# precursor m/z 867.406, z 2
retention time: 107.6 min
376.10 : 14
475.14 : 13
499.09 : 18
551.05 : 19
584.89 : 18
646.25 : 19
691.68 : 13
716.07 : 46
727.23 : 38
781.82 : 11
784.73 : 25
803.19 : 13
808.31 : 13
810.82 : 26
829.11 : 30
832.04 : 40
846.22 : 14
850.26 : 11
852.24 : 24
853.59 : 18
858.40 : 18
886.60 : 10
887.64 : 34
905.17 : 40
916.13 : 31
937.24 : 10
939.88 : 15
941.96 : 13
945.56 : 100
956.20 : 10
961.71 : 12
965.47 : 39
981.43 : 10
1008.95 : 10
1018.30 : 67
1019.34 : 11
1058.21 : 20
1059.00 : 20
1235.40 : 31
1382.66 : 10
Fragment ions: 499.09 = y4; 716.07 = y6; 829.11 = y7; 905.17 = b6; 1018.30 = b7; 1235.40 = b9; 1382.66 = b10; 1058.21 = b8-NH3; 858.40 = prec-H2O++; 1019.34 = b7 iso1
Best hit: [+229.1629]-FAENDVIGC[+57.0215]FADF
Match probability: 75%
Observed mass: 1732.797 Da

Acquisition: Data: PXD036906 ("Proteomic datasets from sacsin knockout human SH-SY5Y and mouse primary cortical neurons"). This sample is of Mus musculus origin. Proteins were digested with trypsin. The method of fragmentation was CID. The fragment scans are low resolution (about ±0.5 m/z).